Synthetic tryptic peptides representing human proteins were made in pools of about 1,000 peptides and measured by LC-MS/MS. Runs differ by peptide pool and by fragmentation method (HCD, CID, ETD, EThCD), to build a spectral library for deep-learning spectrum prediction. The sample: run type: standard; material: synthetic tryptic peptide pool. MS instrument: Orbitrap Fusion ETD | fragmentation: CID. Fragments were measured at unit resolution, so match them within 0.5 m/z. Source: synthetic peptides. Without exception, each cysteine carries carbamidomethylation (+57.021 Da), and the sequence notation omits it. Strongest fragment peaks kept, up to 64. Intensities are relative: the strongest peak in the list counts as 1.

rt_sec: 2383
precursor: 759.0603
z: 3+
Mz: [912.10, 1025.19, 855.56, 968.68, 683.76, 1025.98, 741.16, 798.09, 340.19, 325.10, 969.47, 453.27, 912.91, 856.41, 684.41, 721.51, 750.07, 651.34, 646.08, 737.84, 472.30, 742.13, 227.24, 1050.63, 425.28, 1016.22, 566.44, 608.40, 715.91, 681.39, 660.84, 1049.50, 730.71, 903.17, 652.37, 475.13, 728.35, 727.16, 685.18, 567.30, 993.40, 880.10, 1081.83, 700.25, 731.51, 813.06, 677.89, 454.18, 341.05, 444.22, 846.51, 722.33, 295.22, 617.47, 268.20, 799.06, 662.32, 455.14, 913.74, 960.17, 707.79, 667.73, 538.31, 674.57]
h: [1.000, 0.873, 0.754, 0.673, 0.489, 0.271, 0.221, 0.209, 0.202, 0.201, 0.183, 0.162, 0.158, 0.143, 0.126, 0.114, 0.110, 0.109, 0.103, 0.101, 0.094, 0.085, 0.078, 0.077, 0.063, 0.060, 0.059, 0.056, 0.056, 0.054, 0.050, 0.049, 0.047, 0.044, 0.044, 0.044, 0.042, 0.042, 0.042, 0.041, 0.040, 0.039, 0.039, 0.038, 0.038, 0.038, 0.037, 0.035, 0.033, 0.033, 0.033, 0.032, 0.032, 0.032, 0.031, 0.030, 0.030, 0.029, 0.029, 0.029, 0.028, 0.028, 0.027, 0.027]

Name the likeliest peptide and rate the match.
1) ILLLIDNCSAHNM[Oxidation]LPHLER, probability 98%

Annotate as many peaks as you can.
  651.34 y5
  660.84 y11²⁺
  741.16 y12²⁺ +C
  798.09 y13²⁺ +N
  855.56 y14²⁺ +D
  912.10 y15²⁺ +I
  968.68 y16²⁺ +L
  646.08 y16³⁺
  1025.19 y17²⁺ +L
  683.76 y17³⁺
  721.51 y18³⁺ +L
  227.24 b2 +IL
  340.19 b3 +L
  453.27 b4 +L
  566.44 b5 +I
  681.39 b6 +D
  813.06 b14²⁺
  454.18 b4 iso1
  652.37 y5 iso1

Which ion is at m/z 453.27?
m/z: 453.27 | Ion: b4 | Description: the first 4 residues (ILLL), charge 1+

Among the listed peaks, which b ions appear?
b2, b3, b4, b5, b6 and b14.

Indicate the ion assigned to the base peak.
m/z 912.10 is identified as y15²⁺, representing the last 15 residues (IDNCSAHNMLPHLER), charge 2+.